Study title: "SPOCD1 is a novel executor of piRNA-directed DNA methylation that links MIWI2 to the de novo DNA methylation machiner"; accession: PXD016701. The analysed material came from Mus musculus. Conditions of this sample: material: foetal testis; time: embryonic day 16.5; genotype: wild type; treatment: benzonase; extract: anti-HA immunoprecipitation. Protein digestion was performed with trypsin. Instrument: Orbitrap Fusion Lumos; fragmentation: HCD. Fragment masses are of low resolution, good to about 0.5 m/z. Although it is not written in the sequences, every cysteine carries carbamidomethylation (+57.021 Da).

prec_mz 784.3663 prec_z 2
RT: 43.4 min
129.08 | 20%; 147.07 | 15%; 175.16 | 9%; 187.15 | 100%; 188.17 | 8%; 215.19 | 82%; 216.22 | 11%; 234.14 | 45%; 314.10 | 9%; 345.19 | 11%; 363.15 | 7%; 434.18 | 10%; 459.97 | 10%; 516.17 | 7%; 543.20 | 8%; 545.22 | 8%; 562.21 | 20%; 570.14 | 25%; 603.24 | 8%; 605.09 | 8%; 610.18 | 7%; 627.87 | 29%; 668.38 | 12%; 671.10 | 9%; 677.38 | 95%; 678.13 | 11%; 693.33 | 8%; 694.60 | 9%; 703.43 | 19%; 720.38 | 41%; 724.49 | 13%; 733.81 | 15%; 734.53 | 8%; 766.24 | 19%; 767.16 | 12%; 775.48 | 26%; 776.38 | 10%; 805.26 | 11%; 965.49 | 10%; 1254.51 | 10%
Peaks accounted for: 129.08 y1-H2O, 147.07 y1, 187.15 a2, 215.19 b2, 234.14 y2, 314.10 b3, 345.19 y3-H2O, 363.15 y3, 434.18 y4, 516.17 b5, 545.22 y5-NH3, 562.21 y5, 570.14 y10²⁺, 603.24 b6, 627.87 y11²⁺, 677.38 y6 or y12²⁺, 733.81 y13²⁺, 775.48 prec-H2O²⁺, 805.26 y7, 965.49 y8, 1254.51 y11
Likeliest peptide: TLVDSSCKDQAESK
Confidence: almost certain
Mods: only the fixed ones
Formula: C62H106N18O27S
Theoretical neutral mass: 1566.7196 Da
Precursor error: -1.0 ppm
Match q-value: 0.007
From protein: Melanoma-associated antigen B4 (Mageb4, A2A9R3)
Precursor neutral mass: 1566.718 Da
Order not fixed by the main ion series: K8-D9